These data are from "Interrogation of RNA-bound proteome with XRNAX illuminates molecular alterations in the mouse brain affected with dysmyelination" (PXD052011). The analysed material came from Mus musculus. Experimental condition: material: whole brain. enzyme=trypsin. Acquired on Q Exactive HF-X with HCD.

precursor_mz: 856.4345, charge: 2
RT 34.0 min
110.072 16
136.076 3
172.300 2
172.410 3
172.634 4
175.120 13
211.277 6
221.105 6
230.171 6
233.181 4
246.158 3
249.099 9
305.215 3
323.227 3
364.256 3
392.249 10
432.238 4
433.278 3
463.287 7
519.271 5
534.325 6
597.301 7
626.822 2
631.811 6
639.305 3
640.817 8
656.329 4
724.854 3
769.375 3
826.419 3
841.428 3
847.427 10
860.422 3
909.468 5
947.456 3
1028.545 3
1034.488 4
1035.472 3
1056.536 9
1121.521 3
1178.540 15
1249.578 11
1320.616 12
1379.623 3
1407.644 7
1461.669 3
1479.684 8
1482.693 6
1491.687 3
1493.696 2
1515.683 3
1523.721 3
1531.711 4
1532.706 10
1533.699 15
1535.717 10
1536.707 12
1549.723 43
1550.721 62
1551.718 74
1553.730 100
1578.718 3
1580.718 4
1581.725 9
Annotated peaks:
- 175.120: y1 +R
- 246.158: y2 +A
- 432.238: y3 +W
- 519.271: y4 +S
- 656.329: y5 +H
- 860.422: y7 +GF
- 947.456: y8 +S
- 1034.488: y9 +S
- 1121.521: y10 +S
- 1178.540: y11 +G
- 1249.578: y12 +A
- 1320.616: y13 +A
- 392.249: b1 +[TMTpro]-S
- 463.287: b2 +A
- 534.325: b3 +A
- 909.468: b8
- 1056.536: b9 +F
- 597.301: b10^2 +H
- 640.817: b11^2 +S
- 769.375: b13^2 +WA
- 639.305: y5-17
- 631.811: b11-18^2
- 724.854: b12-18^2
- 364.256: a1
- 1028.545: a9
- 847.427: prec-18^2
- 110.072: H immonium
- 305.215: cleaved tag
ID: [TMTpro]-SAAGSSSGFHSWAR 99%
Intensity explained: 29%; Bond coverage: 13 of 13; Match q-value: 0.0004; Protein match: Neurofilament heavy polypeptide (Nefh, P19246); Location: 39-52; Protein's organism: Mus musculus; Neutral mass: 1710.854 Da; Order not shown by the fragments: none